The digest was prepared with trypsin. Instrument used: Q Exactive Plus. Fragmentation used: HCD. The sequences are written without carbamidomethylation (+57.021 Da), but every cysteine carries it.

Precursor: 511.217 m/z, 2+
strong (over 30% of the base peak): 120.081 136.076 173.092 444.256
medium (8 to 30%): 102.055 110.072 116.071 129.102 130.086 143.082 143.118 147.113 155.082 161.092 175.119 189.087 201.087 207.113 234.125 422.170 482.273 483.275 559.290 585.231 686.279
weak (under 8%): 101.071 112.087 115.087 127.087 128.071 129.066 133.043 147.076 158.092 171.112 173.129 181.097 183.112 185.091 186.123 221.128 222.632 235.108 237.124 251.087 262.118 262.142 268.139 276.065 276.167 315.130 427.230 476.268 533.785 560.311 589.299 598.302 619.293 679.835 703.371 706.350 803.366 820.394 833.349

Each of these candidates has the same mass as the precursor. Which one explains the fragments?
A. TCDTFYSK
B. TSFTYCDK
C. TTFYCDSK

Answer: B
Matching the b and y ions to the spectrum gives 1 for A, 7 for B and 1 for C.

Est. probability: 0.99
Explained peaks: {"immonium F": 120.08, "immonium Y": 136.08, "a2+": 161.09, "y1-H2O+": 129.10, "y3+": 422.17, "y1+": 147.11, "y5+": 686.28, "y1-NH3+": 130.09, "y4+": 585.23, "b2+": 189.09, "y6+": 833.35, "immonium C(cam)": 133.04, "y2+": 262.14}